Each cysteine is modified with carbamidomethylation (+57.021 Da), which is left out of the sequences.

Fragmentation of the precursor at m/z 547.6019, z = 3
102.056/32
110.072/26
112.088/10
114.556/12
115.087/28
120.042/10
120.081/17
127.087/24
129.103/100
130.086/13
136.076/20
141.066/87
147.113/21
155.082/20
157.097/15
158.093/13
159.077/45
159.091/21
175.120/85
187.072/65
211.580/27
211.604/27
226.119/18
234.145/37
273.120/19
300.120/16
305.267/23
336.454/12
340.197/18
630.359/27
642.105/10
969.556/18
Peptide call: ADEGPSDPNKPLWSK (fairly confident)
PTMs: none | Precursor mass error: -0.2 ppm | Backbone bonds with an ion: 5 of 14 | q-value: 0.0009 | Protein match: Cell division protein ftsN (H16_A0160, Q0KFA9) | Taxon: Cupriavidus necator | Residues whose order the peaks leave open: A1-D2, E3-D7, P8-K10, P11-W13
Peak labels: immonium E at 102.06, y1-H2O at 129.10, y1-NH3 at 130.09, y1 at 147.11, a2 at 159.08, immonium W at 159.09, b2 at 187.07, y2 at 234.15, int. PSD at 300.12, int. PNK at 340.20, y5 at 630.36, y8 at 969.56

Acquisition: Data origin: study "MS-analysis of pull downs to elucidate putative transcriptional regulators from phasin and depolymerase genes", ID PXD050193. organism=Cupriavidus necator H16. Sample conditions: strain: Re2058/pCB113 (derived from H16); material: promoter pull-down eluate from crude protein extract; medium: mineral salts medium with canola oil and urea; treatment: promoter DNA pull-down. Peptides were generated by digestion with trypsin. Instrument used: Q Exactive HF. Charge deconvolution was applied to those fragments whose charge was readable.